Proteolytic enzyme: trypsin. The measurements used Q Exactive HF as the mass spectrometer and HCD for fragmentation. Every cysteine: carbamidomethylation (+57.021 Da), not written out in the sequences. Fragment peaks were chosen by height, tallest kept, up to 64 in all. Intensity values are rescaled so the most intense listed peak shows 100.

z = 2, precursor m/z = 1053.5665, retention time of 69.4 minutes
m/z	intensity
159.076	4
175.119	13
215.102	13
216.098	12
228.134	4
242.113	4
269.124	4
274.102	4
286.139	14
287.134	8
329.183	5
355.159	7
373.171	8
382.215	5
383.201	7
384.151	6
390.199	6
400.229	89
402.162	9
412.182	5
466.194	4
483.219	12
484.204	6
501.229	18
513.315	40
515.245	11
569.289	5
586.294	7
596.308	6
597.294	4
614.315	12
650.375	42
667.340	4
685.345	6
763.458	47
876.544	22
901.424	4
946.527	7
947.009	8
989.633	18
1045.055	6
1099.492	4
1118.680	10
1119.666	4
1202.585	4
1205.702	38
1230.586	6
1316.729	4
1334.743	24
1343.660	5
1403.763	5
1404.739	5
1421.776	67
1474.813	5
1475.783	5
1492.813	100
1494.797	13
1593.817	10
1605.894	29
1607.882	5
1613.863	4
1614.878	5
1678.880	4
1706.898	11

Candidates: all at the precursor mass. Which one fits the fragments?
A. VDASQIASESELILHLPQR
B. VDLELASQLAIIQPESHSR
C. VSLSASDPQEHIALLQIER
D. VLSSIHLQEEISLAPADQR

Option A, VDASQIASESELILHLPQR. Matched b and y ion counts: 25 for A, 3 for B, 1 for C and 2 for D.

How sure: 99%
Peak assignments: 1492.813 -> y13, 400.229 -> y3, 1421.776 -> y12, 763.458 -> y6, 650.375 -> y5, 513.315 -> y4, 1205.702 -> y10, 1605.894 -> y14, 1334.743 -> y11, 876.544 -> y7, 989.633 -> y8, 501.229 -> b5, 286.139 -> b3, 215.102 -> b2, 175.119 -> y1, 483.219 -> b5-18, 216.098 -> int SQ, 614.315 -> b6, 1706.898 -> b16, 1118.680 -> y9, 1593.817 -> b15, 402.162 -> int DASQ, 287.134 -> int ASQ, 373.171 -> b4, 946.527 -> y17^2, 355.159 -> b4-18, 383.201 -> y3-17, 685.345 -> b7, 484.204 -> b5-17, 1045.055 -> precursor-17^2, 1230.586 -> b12, 596.308 -> b6-18, 1474.813 -> y13-18, 329.183 -> int SQI, 1475.783 -> y13-17, 1403.763 -> y12-18, 1343.660 -> b13, 1404.739 -> y12-17, 667.340 -> b7-18, 1202.585 -> a12, 159.076 -> int AS, 274.102 -> int DAS, 269.124 -> int ASQ-18, 1099.492 -> b11-18, 1316.729 -> y11-18, 597.294 -> b6-17, 901.424 -> b9